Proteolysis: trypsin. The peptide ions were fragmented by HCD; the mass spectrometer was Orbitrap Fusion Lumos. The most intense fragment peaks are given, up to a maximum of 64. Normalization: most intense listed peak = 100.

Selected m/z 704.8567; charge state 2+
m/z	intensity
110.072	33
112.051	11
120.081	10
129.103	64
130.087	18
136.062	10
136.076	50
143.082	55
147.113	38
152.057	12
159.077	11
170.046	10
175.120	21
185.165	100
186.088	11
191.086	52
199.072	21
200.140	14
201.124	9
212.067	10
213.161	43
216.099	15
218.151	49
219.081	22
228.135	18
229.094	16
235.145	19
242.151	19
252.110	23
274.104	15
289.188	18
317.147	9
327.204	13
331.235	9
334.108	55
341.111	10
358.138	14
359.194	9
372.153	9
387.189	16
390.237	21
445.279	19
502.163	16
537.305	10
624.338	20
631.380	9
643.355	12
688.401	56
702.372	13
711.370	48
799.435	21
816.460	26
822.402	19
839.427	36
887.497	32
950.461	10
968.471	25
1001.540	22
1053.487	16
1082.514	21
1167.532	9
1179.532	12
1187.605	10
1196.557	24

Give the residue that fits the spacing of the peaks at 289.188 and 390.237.
Between the peaks lies a gap of 101.049, matching threonine (T), for which the residue mass is 101.048.

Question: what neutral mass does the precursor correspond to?
(m/z − 1.00728) × 2 = 1407.699 Da.

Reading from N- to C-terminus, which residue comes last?
Lysine, written K.

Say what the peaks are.
a2 (185.165), y1-H2O (129.103), y2 (218.151), y7 (711.370), b2 (213.161), y1 (147.113), y8 (839.427), y9 (968.471), y11 (1196.557), y10 (1082.514), y4 (390.237), y6 (624.338), y8-NH3 (822.402), y3 (289.188), y1-NH3 (130.087), internal NNE (358.138), y2-H2O (200.140), b3 (327.204), y11-NH3 (1179.532), y5 (537.305), y9-H2O (950.461), immonium F (120.081), internal NEQ (372.153), y2-NH3 (201.124)

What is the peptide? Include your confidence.
VLNNEQSSFTAAK, probability 0.99
Likely co-fragmented peptide: SMDANAQGSVNIAK/2 at m/z 703.34, with b2 (219.081), y3 (331.235), b3 (334.108), y4 (445.279), y6 (631.380), y7 (688.401), y8 (816.460), y9 (887.497), y10 (1001.540), y12 (1187.605)